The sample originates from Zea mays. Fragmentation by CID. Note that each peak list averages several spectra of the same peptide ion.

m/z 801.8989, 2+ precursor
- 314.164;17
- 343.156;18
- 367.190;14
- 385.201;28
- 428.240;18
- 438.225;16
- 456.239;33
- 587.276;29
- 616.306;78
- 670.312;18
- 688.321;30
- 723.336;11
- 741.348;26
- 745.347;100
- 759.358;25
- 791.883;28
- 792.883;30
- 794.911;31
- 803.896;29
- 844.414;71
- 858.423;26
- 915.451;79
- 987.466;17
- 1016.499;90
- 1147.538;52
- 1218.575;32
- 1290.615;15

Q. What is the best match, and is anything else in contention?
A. EALAAMTAVEGQQQR
How sure: almost certain, 99%
Competing matches: none in contention

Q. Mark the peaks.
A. 745.347 is y6 | 1016.499 is y9 | 915.451 is y8 | 616.306 is y5 | 844.414 is y7 | 1147.538 is y10 | 456.239 is b5 | 1218.575 is y11 | 688.321 is b7 | 792.883 is precursor-H2O 2+ | 587.276 is b6 | 385.201 is b4 | 741.348 is b8-H2O | 858.423 is b9 | 759.358 is b8 | 428.240 is a5 | 670.312 is b7-H2O | 987.466 is b10 | 314.164 is b3 | 438.225 is b5-H2O | 367.190 is b4-H2O

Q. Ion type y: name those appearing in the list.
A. y5, y6, y7, y8, y9, y10 and y11.

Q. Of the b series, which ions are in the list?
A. b3, b4, b5, b6, b7, b8, b9 and b10.

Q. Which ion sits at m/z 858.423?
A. Peak at m/z 858.423, assigned b9: the first 9 residues (EALAAMTAV), charge 1+.

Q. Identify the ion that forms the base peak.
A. Peak at m/z 745.347, assigned y6: the last 6 residues (EGQQQR), charge 1+.